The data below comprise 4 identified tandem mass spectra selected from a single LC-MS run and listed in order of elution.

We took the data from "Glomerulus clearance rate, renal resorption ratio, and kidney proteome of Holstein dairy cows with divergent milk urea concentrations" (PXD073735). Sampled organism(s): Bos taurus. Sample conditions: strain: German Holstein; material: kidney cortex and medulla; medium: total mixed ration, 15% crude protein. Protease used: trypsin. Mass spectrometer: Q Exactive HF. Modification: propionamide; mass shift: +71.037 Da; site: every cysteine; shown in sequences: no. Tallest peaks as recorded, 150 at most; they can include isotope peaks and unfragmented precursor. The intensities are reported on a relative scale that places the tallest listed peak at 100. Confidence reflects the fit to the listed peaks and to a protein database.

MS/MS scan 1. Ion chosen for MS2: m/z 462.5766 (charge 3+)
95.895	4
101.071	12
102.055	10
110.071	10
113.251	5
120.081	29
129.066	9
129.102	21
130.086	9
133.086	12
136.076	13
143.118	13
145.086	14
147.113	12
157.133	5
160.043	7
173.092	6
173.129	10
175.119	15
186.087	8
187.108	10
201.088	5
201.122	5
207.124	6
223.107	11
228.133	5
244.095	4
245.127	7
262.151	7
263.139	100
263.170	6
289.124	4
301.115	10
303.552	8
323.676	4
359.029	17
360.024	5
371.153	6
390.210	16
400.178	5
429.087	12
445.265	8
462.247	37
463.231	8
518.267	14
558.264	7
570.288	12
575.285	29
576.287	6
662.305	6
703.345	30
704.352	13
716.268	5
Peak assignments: imm Q at 101.071, y1 at 175.119, internal-GAG at 186.087, internal-GIG at 228.133, y2-NH3 at 245.127, y2 at 262.151, b3 at 301.115, y3 at 390.210, b4 at 400.178, y4 at 518.267, y5-NH3 at 558.264, b6 at 570.288, y5 at 575.285, y5 isotope at 576.287, y7 at 703.345, y7 isotope at 704.352
Peptide call: N[+0.9840]GQVIGIGAGQQSR
Reliability: 95%
Other contenders: none in contention
Mods: deamidation on N1; Elemental formula: C56H96N20O21; Explained intensity: 30%; Neutral mass: 1384.708 Da; Residues the ladder does not order: N1-Q3, I5-G6, G8-A9

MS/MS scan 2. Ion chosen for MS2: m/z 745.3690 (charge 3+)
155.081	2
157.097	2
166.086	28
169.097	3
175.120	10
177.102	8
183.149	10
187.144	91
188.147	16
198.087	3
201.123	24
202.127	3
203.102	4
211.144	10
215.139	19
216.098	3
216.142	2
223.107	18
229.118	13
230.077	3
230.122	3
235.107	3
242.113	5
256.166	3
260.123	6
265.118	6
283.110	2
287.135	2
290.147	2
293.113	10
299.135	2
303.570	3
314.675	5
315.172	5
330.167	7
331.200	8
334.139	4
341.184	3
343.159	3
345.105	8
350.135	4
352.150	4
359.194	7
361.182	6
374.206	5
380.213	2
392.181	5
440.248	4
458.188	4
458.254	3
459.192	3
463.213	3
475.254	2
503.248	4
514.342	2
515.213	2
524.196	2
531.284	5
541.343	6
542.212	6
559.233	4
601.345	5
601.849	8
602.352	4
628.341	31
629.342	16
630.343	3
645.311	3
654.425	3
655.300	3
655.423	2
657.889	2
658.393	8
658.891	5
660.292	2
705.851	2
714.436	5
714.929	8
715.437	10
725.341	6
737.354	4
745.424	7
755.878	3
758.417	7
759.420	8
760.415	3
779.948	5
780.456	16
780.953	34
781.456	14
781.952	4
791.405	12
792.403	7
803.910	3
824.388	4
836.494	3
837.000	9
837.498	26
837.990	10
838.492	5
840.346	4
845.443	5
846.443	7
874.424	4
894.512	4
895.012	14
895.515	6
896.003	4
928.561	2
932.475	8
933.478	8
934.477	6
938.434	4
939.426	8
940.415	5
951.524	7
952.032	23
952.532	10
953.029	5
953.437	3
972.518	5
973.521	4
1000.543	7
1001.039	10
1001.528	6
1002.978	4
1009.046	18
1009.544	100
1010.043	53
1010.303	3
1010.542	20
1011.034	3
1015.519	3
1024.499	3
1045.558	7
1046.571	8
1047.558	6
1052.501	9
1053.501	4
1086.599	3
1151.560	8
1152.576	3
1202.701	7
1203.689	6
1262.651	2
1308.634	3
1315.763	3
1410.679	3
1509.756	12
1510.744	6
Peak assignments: y1 at 166.086, b2 at 203.102, y2 at 223.107, b3-H2O at 242.113, b3 at 260.123, y3-H2O at 334.139, b4-H2O at 341.184, y3 at 352.150, b4 at 359.194, b5-H2O at 440.248, b5 at 458.254, y4 at 515.213, b15 2+ at 705.851, y6 at 725.341, b17 2+ at 803.910, b15 at 1410.679, b16 at 1509.756
Peptide call: TTGVVLDSGDGVTHAVPIYEGF
Reliability: 90%
Other contenders: none in contention
Mods: none; Elemental formula: C100H152N24O34; Explained intensity: 9%; Neutral mass: 2233.085 Da; Peptide ends: one end was not made by the enzyme; Residues the ladder does not order: L6-A15

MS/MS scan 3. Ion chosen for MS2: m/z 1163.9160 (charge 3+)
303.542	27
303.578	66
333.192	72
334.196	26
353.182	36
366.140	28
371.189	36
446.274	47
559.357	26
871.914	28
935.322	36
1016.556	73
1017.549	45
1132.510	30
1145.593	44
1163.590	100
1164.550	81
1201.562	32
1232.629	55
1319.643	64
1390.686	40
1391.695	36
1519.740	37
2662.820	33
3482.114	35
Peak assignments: y2 at 333.192, y2 isotope at 334.196, b3-H2O at 353.182, b3 at 371.189, y3 at 446.274, y4 at 559.357, y9 at 1016.556, y10 at 1145.593, y11 at 1232.629, y12 at 1319.643, y13 at 1390.686, y13 isotope at 1391.695, y14 at 1519.740
Peptide call: ELQLQGFNYGPYFQGILEASSEGNTGQLLWK via the M+2 peak
Reliability: 90%
Other contenders: none in contention
Mods: none; Elemental formula: C160H235N39O49; Explained intensity: 52%; Neutral mass: 3488.726 Da (M+2 peak); Residues the ladder does not order: E1-Q3, L4-L17, G23-Q27, W30-K31

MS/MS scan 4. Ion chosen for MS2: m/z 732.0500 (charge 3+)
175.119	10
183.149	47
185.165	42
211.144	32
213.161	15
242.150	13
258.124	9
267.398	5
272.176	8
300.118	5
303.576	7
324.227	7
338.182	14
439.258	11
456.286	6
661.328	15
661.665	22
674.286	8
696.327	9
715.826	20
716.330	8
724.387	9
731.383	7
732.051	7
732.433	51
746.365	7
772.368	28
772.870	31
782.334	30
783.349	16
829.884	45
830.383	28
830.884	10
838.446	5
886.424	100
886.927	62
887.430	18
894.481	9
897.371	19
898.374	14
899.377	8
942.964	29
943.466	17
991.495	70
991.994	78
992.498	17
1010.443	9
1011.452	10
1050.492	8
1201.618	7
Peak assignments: y1 at 175.119, internal-PL-CO at 183.149, a2 at 185.165, internal-PL at 211.144, b2 at 213.161, internal-PLL at 324.227, y2 at 338.182, y18 3+ at 661.328, y18 3+ isotope at 661.665, y13 2+ at 715.826, y13 2+ isotope at 716.330, precursor 3+ at 732.051, y14 2+ at 772.368, y14 2+ isotope at 772.870, y7 at 782.334, y15 2+ at 829.884, y15 2+ isotope at 830.383, y15 2+ 2nd isotope at 830.884, y16 2+ at 886.424, y16 2+ isotope at 886.927, y16 2+ 2nd isotope at 887.430, y8 at 897.371, y8 isotope at 898.374, y8 2nd isotope at 899.377, y17 2+ at 942.964, y17 2+ isotope at 943.466, y18 2+ at 991.495, y18 2+ isotope at 991.994, y18 2+ 2nd isotope at 992.498, y9 at 1010.443, y9 isotope at 1011.452
Peptide call: LVPLLDIGDIIIDGGNSEYR with a sodium ion in place of a proton (+21.982 Da); the site is not settled
Reliability: 90%
Other contenders: none in contention
Neutral mass: 2193.128 Da